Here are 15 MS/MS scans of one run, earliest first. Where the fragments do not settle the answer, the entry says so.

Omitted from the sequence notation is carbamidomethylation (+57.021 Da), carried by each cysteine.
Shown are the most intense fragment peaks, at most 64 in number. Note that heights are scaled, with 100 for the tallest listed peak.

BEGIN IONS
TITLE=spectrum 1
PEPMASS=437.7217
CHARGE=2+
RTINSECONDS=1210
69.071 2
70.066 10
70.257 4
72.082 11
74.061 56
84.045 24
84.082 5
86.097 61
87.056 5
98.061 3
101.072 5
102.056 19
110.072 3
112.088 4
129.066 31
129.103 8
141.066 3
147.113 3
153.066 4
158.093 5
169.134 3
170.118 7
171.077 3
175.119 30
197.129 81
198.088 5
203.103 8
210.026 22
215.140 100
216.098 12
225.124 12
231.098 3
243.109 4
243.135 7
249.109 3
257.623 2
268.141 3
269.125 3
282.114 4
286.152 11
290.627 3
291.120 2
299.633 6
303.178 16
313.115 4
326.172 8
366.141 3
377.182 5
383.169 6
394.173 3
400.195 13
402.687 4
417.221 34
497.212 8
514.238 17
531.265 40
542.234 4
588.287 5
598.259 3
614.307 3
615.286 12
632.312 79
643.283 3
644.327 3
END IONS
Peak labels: 215.14 = a2, 632.31 = y5, 86.10 = immonium L/I, 74.06 = immonium T, 531.27 = y4, 417.22 = y3, 175.12 = y1, 84.05 = immonium E-H2O, 102.06 = a1, 514.24 = y4-NH3, 303.18 = y2, 400.20 = y3-NH3, 615.29 = y5-NH3, 225.12 = b2-H2O, 216.10 = internal-TN, 286.15 = y2-NH3, 326.17 = b3-H2O, 243.14 = b2, 101.07 = immonium Q, 87.06 = immonium N, 198.09 = internal-TN-H2O, 158.09 = y1-NH3, 112.09 = immonium R-NH3, 243.11 = internal-NQ, 614.31 = y5-H2O, 257.62 = y4-NH3 2+
Call: EITNNQR
Chance of being right: 0.90

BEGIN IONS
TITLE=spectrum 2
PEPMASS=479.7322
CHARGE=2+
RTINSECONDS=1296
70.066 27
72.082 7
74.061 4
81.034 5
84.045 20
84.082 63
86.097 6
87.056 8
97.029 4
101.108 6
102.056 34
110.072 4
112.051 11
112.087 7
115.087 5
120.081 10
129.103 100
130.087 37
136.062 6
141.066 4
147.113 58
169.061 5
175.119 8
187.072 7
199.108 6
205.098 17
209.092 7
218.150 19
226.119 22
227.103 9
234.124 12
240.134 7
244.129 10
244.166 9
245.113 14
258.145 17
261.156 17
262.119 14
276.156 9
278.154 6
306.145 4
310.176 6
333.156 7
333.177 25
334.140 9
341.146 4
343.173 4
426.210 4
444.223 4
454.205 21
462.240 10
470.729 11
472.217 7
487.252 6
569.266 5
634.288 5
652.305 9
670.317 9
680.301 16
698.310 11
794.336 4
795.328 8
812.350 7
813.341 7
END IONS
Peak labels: 129.10 = y1-H2O, 84.08 = immonium K-NH3, 147.11 = y1, 130.09 = y1-NH3, 102.06 = a1, 70.07 = immonium P, 454.21 = b4-H2O, 84.05 = immonium E-H2O, 261.16 = y2, 680.30 = b6-H2O, 698.31 = b6, 470.73 = p-H2O 2+, 244.13 = y4 2+, 670.32 = a6, 87.06 = immonium N, 795.33 = b7-NH3, 812.35 = b7, 472.22 = b4, 187.07 = b2, 112.09 = immonium R-NH3, 101.11 = immonium K, 487.25 = y4, 569.27 = b5, 169.06 = b2-H2O, 341.15 = b6-NH3 2+, 794.34 = b7-H2O, 444.22 = a4, 343.17 = internal-GER
Call: EGERPENK
Chance of being right: 0.65

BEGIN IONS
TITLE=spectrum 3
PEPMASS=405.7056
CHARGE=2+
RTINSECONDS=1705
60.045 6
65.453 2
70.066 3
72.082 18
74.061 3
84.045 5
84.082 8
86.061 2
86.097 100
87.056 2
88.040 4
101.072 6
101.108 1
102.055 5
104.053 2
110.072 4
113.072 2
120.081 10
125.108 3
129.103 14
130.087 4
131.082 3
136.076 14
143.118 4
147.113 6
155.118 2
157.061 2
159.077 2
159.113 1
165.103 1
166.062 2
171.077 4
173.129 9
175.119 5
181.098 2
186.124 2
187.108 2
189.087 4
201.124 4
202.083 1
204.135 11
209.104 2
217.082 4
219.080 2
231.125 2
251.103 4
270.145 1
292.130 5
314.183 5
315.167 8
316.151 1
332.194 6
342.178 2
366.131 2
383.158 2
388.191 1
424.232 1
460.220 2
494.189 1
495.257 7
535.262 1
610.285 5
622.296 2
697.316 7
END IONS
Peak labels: 86.10 = immonium L/I, 129.10 = y1-H2O, 136.08 = immonium Y, 173.13 = a2, 315.17 = y3-NH3, 84.08 = immonium K-NH3, 495.26 = y4, 147.11 = y1, 60.05 = a1, 332.19 = y3, 314.18 = y3-H2O, 610.29 = y5, 201.12 = b2, 130.09 = y1-NH3, 88.04 = immonium D, 87.06 = immonium N, 101.11 = immonium K, 316.15 = b3
Call: SIDYNAK
Chance of being right: 0.50

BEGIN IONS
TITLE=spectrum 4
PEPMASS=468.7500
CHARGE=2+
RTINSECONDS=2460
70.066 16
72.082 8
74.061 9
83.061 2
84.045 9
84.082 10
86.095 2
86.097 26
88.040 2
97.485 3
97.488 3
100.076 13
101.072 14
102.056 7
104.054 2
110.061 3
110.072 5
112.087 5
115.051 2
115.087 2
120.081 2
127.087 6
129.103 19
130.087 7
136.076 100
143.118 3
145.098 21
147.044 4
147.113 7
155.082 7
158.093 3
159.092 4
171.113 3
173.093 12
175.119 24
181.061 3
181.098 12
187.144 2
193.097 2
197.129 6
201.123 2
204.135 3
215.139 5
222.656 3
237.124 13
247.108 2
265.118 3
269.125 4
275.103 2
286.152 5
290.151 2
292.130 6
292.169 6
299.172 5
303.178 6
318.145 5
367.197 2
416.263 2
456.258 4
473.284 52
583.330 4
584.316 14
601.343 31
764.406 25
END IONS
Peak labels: 136.08 = immonium Y, 473.28 = y4, 601.34 = y5, 86.10 = immonium L/I, 764.41 = y6, 175.12 = y1, 145.10 = a2, 584.32 = y5-NH3, 101.07 = immonium Q, 237.12 = internal-TY-CO, 173.09 = b2, 84.05 = immonium Q-NH3, 74.06 = immonium T, 155.08 = b2-H2O, 292.13 = internal-YQ, 303.18 = y2, 112.09 = immonium R-NH3, 286.15 = y2-NH3, 318.15 = b3-H2O, 299.17 = internal-QGL, 456.26 = y4-NH3, 158.09 = y1-NH3, 143.12 = internal-GL-CO, 171.11 = internal-GL, 265.12 = internal-TY, 247.11 = internal-TY-H2O, 416.26 = y3
Call: ATYQGLQR
Chance of being right: 0.95

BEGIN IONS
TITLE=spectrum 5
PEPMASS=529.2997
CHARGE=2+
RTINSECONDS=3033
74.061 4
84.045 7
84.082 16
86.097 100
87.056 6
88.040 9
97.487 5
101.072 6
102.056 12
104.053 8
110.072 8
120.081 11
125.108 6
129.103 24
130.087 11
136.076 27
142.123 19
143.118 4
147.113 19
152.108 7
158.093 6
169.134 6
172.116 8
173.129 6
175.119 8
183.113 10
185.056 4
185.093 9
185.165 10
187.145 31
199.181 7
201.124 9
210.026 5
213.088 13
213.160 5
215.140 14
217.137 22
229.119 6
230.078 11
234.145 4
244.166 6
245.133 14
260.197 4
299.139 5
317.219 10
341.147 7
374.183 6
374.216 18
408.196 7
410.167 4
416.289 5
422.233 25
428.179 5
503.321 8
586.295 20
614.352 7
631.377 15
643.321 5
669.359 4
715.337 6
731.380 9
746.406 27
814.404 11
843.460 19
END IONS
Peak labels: 86.10 = immonium L/I, 187.15 = a2, 746.41 = y7, 422.23 = y8 2+, 129.10 = y1-H2O, 843.46 = y8, 147.11 = y1, 84.08 = immonium K-NH3, 631.38 = y6, 215.14 = b2, 130.09 = y1-NH3, 317.22 = y3, 88.04 = immonium D, 503.32 = y5, 341.15 = internal-PDQ, 614.35 = y6-NH3, 84.05 = immonium Q-NH3, 101.07 = immonium Q, 416.29 = y4, 428.18 = internal-PDQS, 74.06 = immonium T, 260.20 = y2
Call: LTPDQSVGLK
Chance of being right: 0.99

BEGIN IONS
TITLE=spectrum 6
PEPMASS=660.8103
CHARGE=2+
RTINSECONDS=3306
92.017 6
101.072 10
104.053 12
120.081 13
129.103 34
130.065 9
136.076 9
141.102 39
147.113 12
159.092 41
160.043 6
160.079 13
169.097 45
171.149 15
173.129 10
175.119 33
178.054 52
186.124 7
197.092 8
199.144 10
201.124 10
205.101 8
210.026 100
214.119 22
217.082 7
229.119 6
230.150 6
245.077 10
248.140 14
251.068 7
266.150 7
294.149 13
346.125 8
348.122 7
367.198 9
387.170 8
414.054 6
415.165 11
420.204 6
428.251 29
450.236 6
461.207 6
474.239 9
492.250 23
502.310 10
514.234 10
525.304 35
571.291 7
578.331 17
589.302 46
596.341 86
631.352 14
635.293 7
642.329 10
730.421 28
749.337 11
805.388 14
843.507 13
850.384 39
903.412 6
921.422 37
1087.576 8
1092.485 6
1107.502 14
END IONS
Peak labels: 159.09 = immonium W, 850.38 = y8, 921.42 = y9, 175.12 = y1, 214.12 = b2, 1107.50 = y10, 104.05 = immonium M, 749.34 = y7, 197.09 = b2-NH3, 635.29 = y6, 186.12 = a2, 420.20 = y4, 903.41 = y9-H2O
Call: VNWATNNTGGMR
Chance of being right: 0.98

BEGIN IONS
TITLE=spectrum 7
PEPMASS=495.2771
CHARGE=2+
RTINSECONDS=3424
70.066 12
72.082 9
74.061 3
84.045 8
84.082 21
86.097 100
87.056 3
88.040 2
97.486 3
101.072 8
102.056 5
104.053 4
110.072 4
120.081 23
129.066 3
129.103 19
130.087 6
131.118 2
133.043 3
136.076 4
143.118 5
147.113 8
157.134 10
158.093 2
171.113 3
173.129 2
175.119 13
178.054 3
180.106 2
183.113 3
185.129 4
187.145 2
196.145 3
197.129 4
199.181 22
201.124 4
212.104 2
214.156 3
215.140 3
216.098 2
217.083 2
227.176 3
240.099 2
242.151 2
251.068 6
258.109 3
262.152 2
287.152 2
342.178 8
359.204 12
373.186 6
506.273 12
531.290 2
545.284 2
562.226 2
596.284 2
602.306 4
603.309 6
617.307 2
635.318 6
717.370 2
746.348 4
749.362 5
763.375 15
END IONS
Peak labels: 86.10 = immonium L/I, 120.08 = immonium F, 199.18 = a2, 763.38 = y6, 175.12 = y1, 70.07 = immonium P, 359.20 = y3, 506.27 = y4, 101.07 = immonium Q, 84.05 = immonium E-H2O, 342.18 = y3-NH3, 635.32 = y5, 373.19 = y6-H2O 2+, 102.06 = immonium E, 746.35 = y6-NH3, 227.18 = b2, 258.11 = internal-QE, 214.16 = internal-IQ-CO, 240.10 = internal-QE-H2O, 617.31 = y5-H2O, 262.15 = y2, 242.15 = internal-IQ, 158.09 = y1-NH3
Call: LIQEFPSR
Chance of being right: 0.45
Other possibilities: ILQEFPSR (prob. 0.45)
Leucine and isoleucine cannot be told apart here.

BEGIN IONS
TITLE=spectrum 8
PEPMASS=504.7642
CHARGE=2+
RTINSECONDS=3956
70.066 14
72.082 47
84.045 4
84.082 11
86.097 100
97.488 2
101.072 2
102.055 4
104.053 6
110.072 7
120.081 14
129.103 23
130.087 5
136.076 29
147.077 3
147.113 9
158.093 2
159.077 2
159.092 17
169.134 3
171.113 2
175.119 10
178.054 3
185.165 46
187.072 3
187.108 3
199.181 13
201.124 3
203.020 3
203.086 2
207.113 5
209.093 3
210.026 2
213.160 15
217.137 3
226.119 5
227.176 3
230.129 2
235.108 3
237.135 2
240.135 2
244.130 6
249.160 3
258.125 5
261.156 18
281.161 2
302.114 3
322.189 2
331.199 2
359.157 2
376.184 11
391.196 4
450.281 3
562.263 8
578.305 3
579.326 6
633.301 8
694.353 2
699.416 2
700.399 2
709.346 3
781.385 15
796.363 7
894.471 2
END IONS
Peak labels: 86.10 = immonium L/I, 72.08 = immonium V, 185.17 = a2, 136.08 = immonium Y, 129.10 = y1-H2O, 261.16 = y2, 159.09 = immonium W, 213.16 = b2, 84.08 = immonium K-NH3, 376.18 = y3, 147.11 = y1, 562.26 = y4, 633.30 = y5, 796.36 = y6, 244.13 = y2-NH3, 130.09 = y1-NH3, 207.11 = internal-YA-CO, 258.13 = internal-AW, 302.11 = internal-WD, 235.11 = internal-YA, 359.16 = y3-NH3, 230.13 = internal-AW-CO
Call: VLYAWDNK
Chance of being right: 0.95

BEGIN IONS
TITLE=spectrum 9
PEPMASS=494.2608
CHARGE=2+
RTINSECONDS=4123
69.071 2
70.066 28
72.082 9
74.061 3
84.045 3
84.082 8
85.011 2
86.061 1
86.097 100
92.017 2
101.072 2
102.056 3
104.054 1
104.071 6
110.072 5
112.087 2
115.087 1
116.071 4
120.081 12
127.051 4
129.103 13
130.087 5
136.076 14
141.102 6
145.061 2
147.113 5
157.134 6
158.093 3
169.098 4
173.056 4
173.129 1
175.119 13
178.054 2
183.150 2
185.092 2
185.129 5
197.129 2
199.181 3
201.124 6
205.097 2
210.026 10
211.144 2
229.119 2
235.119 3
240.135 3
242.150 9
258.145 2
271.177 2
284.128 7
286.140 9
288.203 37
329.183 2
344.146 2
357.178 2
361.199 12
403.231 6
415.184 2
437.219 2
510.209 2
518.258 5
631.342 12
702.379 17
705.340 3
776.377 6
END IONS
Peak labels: 86.10 = immonium L/I, 288.20 = y2, 702.38 = y6, 175.12 = y1, 631.34 = y5, 286.14 = b3, 201.12 = internal-DI-CO, 403.23 = y3, 157.13 = internal-IA-CO, 518.26 = y4, 185.13 = internal-IA, 173.06 = b2, 158.09 = y1-NH3, 344.15 = internal-IDD, 357.18 = b4, 229.12 = internal-DI, 271.18 = y2-NH3, 258.15 = a3, 145.06 = a2, 415.18 = internal-AIDD, 112.09 = immonium R-NH3, 329.18 = a4
Call: GDIAIDDIR
Chance of being right: 0.50
Other possibilities: GDIALDDIR (prob. 0.50)
Leucine and isoleucine cannot be told apart here.

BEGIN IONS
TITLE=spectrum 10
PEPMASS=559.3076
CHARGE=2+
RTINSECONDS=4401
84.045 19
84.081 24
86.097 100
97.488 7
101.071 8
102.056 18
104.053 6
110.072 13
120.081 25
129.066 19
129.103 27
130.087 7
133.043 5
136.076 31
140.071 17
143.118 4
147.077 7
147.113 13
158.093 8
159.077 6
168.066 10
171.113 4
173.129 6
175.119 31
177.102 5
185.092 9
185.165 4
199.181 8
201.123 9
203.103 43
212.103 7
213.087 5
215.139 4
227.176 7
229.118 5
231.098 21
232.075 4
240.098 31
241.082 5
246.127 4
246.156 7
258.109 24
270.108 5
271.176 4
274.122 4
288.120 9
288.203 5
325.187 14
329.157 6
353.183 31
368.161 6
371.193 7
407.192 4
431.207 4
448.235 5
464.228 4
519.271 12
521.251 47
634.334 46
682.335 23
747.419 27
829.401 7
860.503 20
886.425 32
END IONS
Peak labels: 86.10 = immonium L/I, 521.25 = y5, 634.33 = y6, 175.12 = y1, 240.10 = b2-H2O, 353.18 = b3-H2O, 747.42 = y7, 258.11 = b2, 860.50 = y8, 84.05 = immonium E-H2O, 102.06 = a1, 199.18 = internal-LL-CO, 158.09 = y1-NH3, 101.07 = immonium Q, 246.16 = y2, 227.18 = internal-LL, 371.19 = b3, 104.05 = immonium M, 241.08 = b2-NH3, 143.12 = internal-IG-CO, 171.11 = internal-IG, 464.23 = y4
Call: EQLLIGSMAR
Chance of being right: 0.98

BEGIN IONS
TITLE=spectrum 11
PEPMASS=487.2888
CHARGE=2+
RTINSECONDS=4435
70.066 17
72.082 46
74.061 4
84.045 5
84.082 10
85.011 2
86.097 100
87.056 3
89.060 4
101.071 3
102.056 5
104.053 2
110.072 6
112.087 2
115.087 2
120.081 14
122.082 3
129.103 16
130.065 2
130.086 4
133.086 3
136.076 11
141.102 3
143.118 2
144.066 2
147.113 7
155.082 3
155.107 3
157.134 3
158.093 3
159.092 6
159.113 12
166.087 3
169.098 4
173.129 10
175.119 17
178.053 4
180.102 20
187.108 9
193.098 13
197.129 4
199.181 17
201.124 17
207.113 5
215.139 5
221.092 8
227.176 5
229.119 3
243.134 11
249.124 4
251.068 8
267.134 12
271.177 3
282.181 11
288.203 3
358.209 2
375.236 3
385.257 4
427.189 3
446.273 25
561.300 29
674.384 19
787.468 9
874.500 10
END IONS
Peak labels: 86.10 = immonium L/I, 72.08 = immonium V, 561.30 = y5, 446.27 = y4, 674.38 = y6, 175.12 = y1, 201.12 = internal-SL, 199.18 = internal-LI-CO, 159.11 = a2, 282.18 = b3-H2O, 173.13 = internal-SL-CO, 874.50 = y8, 787.47 = y7, 187.11 = b2, 227.18 = internal-LI, 169.10 = b2-H2O, 158.09 = y1-NH3, 271.18 = y2-NH3, 229.12 = internal-ID, 288.20 = y2, 375.24 = y3, 358.21 = y3-NH3, 112.09 = immonium R-NH3
Call: VSLIDASLR
Chance of being right: 0.99

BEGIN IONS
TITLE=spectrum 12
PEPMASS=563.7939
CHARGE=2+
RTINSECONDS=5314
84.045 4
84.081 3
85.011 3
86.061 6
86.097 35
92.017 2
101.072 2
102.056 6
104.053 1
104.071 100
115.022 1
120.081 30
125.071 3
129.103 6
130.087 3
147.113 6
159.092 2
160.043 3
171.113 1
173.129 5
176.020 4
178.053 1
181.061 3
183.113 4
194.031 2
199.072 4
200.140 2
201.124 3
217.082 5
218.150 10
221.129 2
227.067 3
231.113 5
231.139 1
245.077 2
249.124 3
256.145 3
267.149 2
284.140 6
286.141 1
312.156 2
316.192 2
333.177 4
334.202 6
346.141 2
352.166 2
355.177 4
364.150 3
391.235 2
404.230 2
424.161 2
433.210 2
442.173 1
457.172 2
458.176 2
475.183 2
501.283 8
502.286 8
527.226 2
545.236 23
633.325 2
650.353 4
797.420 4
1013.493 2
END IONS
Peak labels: 86.10 = immonium L/I, 120.08 = immonium F, 218.15 = y2, 102.06 = immonium E, 147.11 = y1, 129.10 = y1-H2O, 173.13 = a2, 333.18 = y3, 84.05 = immonium E-H2O, 650.35 = y6, 183.11 = b2-H2O, 797.42 = y7, 84.08 = immonium K-NH3, 130.09 = y1-NH3, 201.12 = b2, 364.15 = internal-SEF, 1013.49 = y9, 312.16 = b3-H2O, 633.33 = y6-NH3, 352.17 = internal-FFG, 200.14 = y2-H2O, 346.14 = internal-SEF-H2O, 433.21 = internal-FGID, 286.14 = internal-GID
Call: ISEFFGIDAK
Chance of being right: 0.98

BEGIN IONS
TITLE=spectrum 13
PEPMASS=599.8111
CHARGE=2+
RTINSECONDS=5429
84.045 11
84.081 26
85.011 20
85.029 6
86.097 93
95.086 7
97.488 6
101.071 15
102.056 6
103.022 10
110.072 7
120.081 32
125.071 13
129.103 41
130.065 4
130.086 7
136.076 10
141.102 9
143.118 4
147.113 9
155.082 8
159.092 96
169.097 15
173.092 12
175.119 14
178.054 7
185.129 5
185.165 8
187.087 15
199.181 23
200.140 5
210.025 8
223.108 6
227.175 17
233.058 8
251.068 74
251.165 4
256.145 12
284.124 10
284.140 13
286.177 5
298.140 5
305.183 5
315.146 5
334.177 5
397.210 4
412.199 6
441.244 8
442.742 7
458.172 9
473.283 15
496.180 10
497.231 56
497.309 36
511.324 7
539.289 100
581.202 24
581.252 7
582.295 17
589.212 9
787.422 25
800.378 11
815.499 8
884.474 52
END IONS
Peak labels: 159.09 = immonium W, 884.47 = y7, 787.42 = y6, 473.28 = y4, 101.07 = a2, 175.12 = y1, 84.05 = immonium Q-NH3, 442.74 = y7 2+, 412.20 = b4, 315.15 = b3
Call: GAWPWQAQVR
Chance of being right: 0.55

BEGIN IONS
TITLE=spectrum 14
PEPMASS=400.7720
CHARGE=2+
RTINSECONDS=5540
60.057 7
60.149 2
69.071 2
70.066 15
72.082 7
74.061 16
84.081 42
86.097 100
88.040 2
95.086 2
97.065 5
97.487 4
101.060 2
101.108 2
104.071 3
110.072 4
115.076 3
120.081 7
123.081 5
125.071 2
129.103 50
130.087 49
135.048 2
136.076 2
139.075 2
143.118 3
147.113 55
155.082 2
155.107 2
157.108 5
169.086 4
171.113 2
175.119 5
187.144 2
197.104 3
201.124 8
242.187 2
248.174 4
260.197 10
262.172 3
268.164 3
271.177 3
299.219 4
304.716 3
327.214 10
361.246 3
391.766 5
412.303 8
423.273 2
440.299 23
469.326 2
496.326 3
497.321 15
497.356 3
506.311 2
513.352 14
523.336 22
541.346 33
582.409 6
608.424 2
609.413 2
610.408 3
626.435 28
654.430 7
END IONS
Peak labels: 86.10 = immonium L/I, 147.11 = y1, 129.10 = y1-H2O, 130.09 = y1-NH3, 84.08 = immonium K-NH3, 541.35 = b5, 626.44 = a6, 440.30 = b4, 523.34 = b5-H2O, 74.06 = immonium T, 513.35 = a5, 260.20 = y2, 327.21 = b3, 412.30 = a4, 654.43 = b6, 391.77 = p-H2O 2+, 299.22 = a3, 262.17 = b5-H2O 2+, 271.18 = b5 2+, 143.12 = internal-GI-CO, 197.10 = b2-NH3, 361.25 = y3, 101.11 = immonium K, 423.27 = b4-NH3, 242.19 = y2-H2O, 171.11 = internal-GI
Call: RGILTLK
Chance of being right: 0.60

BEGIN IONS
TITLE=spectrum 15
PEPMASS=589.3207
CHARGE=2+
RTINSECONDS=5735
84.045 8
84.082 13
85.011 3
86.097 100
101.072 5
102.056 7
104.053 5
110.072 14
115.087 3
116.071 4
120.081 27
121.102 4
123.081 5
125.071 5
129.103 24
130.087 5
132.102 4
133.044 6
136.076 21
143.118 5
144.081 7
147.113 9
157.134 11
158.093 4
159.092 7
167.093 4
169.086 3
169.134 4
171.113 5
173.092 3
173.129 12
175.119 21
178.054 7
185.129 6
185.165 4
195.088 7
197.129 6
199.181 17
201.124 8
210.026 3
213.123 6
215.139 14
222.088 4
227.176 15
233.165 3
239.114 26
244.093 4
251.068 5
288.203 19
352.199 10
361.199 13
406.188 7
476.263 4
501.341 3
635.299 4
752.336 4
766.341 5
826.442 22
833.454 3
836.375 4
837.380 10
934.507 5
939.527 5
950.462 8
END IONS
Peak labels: 86.10 = immonium L/I, 239.11 = b2, 826.44 = y7, 175.12 = y1, 288.20 = y2, 110.07 = immonium H, 352.20 = b3, 84.05 = immonium Q-NH3, 101.07 = immonium Q, 939.53 = y8, 158.09 = y1-NH3
Call: THLPTPQDLR
Chance of being right: 0.45

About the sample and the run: Proteins were cut into peptides with trypsin. Tandem mass spectra were obtained on Q Exactive by means of HCD fragmentation.